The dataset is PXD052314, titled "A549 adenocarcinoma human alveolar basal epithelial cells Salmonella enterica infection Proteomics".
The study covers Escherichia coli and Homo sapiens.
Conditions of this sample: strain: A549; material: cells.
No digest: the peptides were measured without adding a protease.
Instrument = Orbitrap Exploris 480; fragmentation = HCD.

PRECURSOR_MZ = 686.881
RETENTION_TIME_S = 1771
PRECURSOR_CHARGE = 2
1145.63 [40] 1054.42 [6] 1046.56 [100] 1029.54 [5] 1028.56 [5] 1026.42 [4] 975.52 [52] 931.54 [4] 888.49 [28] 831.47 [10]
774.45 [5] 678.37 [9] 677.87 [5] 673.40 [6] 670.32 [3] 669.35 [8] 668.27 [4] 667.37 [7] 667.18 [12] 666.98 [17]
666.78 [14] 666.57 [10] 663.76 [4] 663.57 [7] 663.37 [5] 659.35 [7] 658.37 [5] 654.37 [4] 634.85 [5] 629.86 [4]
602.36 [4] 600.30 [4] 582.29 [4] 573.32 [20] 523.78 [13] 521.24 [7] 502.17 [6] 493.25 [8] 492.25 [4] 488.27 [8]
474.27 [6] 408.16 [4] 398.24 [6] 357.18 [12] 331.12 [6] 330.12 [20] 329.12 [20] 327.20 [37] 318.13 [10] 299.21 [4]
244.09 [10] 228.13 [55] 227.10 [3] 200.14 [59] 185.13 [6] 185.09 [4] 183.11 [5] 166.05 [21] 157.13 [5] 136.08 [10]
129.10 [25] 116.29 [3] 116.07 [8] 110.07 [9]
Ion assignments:
y4: 474.27
y5 +K: 602.36
y6 +A: 673.40
y7 +T: 774.45
y8 +G: 831.47
y9 +G: 888.49
y10 +S: 975.52
y10^2: 488.27
y11 +A: 1046.56
y11^2: 523.78
y12 +V: 1145.63
y12^2: 573.32
y13^2 +L: 629.86
b2 +NL: 228.13
b3 +V: 327.20
b4 +A: 398.24
y11-H2O: 1028.56
y11-NH3: 1029.54
b7-NH3: 582.29
a2: 200.14
a3: 299.21
p-H2O^2: 677.87
p-NH3^2: 678.37
AL-CO internal: 157.13
AL internal: 185.13
Putative peptide: NLVASGGTAKALRD
Reliability: high
Modified residues: none
Chemical formula: C57H101N19O20
Intensity explained: 60%
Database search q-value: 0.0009
Protein's organism: Homo sapiens
Neutral mass: 1371.747 Da